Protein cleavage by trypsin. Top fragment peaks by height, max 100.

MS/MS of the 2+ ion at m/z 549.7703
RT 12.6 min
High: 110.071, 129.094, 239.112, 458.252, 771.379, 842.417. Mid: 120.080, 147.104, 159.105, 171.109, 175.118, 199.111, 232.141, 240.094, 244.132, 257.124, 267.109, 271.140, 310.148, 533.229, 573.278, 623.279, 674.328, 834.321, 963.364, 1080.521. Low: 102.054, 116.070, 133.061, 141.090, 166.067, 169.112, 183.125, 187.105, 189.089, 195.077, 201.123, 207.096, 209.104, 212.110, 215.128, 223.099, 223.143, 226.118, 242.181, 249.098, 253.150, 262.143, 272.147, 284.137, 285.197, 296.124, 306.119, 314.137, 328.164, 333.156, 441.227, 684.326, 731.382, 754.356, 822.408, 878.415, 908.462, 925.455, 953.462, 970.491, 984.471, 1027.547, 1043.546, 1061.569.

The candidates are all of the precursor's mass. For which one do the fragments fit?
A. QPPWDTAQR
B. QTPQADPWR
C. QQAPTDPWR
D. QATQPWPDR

C

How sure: near certain, 99%
Ion assignments: 175.118 [y1]; 239.112 [b2-H2O]; 240.094 [b2-NH3]; 257.124 [b2]; 296.124 [internal-PTD-H2O]; 310.148 [b3-H2O]; 314.137 [internal-PTD]; 328.164 [b3]; 441.227 [y3-NH3]; 458.252 [y3]; 573.278 [y4]; 623.279 [b6-H2O]; 674.328 [y5]; 754.356 [y6-NH3]; 771.379 [y6]; 842.417 [y7]